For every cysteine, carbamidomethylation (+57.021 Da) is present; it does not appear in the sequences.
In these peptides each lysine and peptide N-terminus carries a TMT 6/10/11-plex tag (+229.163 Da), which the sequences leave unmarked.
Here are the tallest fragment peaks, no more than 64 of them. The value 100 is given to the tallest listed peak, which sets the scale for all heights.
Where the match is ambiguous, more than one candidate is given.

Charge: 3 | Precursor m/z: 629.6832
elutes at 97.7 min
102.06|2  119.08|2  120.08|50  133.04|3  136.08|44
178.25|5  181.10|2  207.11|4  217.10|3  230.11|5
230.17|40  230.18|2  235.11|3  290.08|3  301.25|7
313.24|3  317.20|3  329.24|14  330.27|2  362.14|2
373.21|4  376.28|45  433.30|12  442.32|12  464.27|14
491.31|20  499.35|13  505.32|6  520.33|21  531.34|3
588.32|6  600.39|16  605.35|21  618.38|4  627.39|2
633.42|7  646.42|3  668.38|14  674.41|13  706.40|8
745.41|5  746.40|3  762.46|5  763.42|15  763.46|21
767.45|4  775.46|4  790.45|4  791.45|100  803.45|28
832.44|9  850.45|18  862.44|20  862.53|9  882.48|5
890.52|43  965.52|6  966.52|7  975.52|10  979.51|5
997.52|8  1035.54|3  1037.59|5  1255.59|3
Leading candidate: VLGEYVFSGTNDK
ID confidence: 0.99
Modifications: only the fixed ones; Chemical formula: C80[13C]8H137N17[15N]2O26; Monoisotopic mass: 1886.0191 Da; Mass error: +4.6 ppm; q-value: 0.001; Source protein: GmrSD restriction endonucleases N-terminal domain-containing protein (Dhaf_0643, B8FVS2); Protein positions: 282-294; Precursor neutral mass: 1886.028 Da; Order not shown by the fragments: E4-Y5
Peak identities:
m/z 376.28: y1+
m/z 491.31: y2+
m/z 605.35: y3+
m/z 706.40: y4+
m/z 763.42: y5+
m/z 850.45: y6+
m/z 997.52: y7+
m/z 329.24: b1+
m/z 442.32: b2+
m/z 499.35: b3+
m/z 791.45: b5+
m/z 890.52: b6+
m/z 1037.59: b7+
m/z 588.32: y3-NH3+
m/z 745.41: y5-H2O+
m/z 373.21: y5-H2O++
m/z 832.44: y6-H2O+
m/z 979.51: y7-H2O+
m/z 301.25: a1+
m/z 763.46: a5+
m/z 862.53: a6+
m/z 207.11: int. FS-CO
m/z 217.10: int. FS-H2O
m/z 235.11: int. FS
m/z 102.06: Imm-E
m/z 120.08: Imm-F
m/z 136.08: Imm-Y
m/z 230.17: intact tag

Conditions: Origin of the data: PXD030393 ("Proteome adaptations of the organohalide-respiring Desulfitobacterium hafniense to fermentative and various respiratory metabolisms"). This sample is of Desulfitobacterium hafniense DCB-2 origin. The sample: strain: DCB-2; material: cells; extract: OFF-Gel peptide fraction; fraction: 02. The protease used was trypsin. For these measurements the instrument was Orbitrap Fusion Lumos and fragmentation was done by HCD.